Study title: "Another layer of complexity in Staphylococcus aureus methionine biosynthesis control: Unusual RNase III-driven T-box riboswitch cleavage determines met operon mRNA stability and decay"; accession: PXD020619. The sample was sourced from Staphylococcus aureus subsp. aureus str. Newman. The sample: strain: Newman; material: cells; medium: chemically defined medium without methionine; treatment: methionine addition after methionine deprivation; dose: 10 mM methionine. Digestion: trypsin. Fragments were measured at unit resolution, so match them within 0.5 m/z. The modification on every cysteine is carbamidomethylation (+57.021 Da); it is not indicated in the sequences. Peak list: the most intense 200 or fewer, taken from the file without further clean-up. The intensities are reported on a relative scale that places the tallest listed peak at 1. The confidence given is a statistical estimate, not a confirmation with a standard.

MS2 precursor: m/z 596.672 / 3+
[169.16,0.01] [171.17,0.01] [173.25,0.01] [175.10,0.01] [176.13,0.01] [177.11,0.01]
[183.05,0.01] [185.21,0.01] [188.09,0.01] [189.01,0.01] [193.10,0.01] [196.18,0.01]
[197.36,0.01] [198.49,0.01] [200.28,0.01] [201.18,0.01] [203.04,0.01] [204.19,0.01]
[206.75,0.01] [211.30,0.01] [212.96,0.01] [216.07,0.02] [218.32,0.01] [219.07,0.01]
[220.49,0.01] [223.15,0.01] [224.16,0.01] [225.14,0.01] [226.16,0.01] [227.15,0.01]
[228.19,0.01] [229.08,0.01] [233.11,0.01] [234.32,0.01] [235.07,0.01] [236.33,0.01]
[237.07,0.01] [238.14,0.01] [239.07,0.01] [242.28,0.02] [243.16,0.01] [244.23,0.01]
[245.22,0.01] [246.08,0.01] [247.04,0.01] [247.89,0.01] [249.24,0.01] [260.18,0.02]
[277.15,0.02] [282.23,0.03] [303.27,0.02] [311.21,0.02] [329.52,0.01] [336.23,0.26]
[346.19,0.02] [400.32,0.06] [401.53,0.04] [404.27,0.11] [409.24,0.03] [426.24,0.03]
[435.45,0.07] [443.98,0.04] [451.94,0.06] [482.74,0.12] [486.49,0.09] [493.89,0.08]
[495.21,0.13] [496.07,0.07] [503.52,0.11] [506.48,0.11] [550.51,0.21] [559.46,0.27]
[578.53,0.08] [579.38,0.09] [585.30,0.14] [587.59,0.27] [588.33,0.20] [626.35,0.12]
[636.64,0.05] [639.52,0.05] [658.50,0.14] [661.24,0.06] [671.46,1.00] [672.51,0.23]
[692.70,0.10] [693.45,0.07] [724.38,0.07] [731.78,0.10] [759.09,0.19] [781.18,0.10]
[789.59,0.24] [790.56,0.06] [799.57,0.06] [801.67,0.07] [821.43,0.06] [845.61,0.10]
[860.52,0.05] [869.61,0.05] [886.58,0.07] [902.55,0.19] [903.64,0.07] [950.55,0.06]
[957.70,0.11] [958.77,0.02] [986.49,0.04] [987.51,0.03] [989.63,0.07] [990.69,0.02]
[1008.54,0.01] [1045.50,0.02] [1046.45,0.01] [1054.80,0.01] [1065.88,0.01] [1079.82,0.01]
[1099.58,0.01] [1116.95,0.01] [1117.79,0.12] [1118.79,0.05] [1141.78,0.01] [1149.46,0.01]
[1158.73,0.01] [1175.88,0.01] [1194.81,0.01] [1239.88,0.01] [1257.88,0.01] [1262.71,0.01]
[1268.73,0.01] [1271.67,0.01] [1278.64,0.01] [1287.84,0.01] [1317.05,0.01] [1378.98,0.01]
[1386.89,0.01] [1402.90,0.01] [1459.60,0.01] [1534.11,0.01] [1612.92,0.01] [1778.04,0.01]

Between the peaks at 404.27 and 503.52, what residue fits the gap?
Here the gap is 99.25, a match for valine (V) with its residue mass of 99.07.

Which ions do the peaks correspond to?
* 336.23 = y6^2
* 400.32 = b4
* 404.27 = y3
* 443.98 = y8^2
* 451.94 = b8^2
* 486.49 = b9-H2O^2 or y4-NH3
* 495.21 = b9^2 or b5-H2O
* 503.52 = y4
* 550.51 = b10-H2O^2
* 559.46 = b10^2
* 626.35 = b6
* 671.46 = y6
* 672.51 = y6 isotope
* 789.59 = b7
* 790.56 = b7 isotope
* 799.57 = y7
* 821.43 = y15-H2O^2
* 869.61 = y8-NH3
* 886.58 = y8
* 902.55 = b8
* 903.64 = b8 isotope
* 989.63 = b9
* 990.69 = b9 isotope
* 1117.79 = b10
* 1118.79 = b10 isotope

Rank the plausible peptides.
KAAEILYISQPAVTQR
Reliability: 0.99

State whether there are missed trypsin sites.
1, after K1.

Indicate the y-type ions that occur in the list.
y3, y4, y6, y7 and y8.

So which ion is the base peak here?
m/z 671.46 is due to y6, that is, the last 6 residues (PAVTQR), charge 1+.

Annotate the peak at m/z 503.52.
That's y4 at m/z 503.52, in other words the last 4 residues (VTQR), charge 1+.